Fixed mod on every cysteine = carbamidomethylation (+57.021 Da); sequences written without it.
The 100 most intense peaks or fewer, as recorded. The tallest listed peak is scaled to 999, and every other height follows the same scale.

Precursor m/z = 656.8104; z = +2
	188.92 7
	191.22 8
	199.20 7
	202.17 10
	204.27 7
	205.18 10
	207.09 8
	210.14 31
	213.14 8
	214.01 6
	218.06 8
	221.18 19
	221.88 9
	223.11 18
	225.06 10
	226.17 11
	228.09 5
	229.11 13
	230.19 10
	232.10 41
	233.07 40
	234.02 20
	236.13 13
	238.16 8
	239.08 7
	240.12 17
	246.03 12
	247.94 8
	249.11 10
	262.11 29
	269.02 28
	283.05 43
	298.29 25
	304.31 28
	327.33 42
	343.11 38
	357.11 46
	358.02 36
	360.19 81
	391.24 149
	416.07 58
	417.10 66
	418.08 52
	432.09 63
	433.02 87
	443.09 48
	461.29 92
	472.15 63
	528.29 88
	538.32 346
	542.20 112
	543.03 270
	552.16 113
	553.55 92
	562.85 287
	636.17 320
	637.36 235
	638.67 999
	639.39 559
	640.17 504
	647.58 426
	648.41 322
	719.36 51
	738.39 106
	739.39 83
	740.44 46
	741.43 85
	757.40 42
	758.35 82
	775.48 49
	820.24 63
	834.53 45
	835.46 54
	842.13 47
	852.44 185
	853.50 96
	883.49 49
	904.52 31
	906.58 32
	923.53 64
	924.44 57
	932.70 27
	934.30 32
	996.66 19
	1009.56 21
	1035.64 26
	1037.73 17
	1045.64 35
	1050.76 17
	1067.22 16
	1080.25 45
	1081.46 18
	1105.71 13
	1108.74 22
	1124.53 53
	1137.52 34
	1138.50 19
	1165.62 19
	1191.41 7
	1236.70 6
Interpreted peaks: 647.58 parent-H2O++; 538.32 y4; 562.85 y10++; 637.36 y5; 852.44 y7; 391.24 y3; 738.39 y6; 853.50 y7 M+1; 461.29 b5; 758.35 b8-NH3; 923.53 y8; 835.46 y7-NH3; 1124.53 y10; 775.48 b8; 834.53 y7-H2O; 757.40 b8-H2O; 904.52 b9-H2O; 304.31 y2; 1009.56 b10
Putative peptide: STSNANTVFSER (confidence 0.99)
Formula: C53H85N17O22 | Precursor mass error: +0.6 ppm | Intensity explained: 30% | Bond coverage: 8 of 11 | Protein: SWI/SNF chromatin-remodeling complex subunit SWI1 (SWI1, P09547) | Protein positions: 318-329 | Organism: Saccharomyces cerevisiae | Observed mass: 1311.606 Da | Residues the ladder does not order: S1-T2, S3-N4, E11-R12

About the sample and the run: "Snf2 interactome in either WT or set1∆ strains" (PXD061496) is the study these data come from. The sample was prepared from Saccharomyces cerevisiae. Experimental condition: material: Snf2-GFP affinity purification; extract: GFP nanobody pull-down, in-gel trypsin digest. Proteins were subjected to digestion with trypsin. Acquisition was done on Orbitrap Fusion. Fragment masses are of low resolution, good to about 0.5 m/z.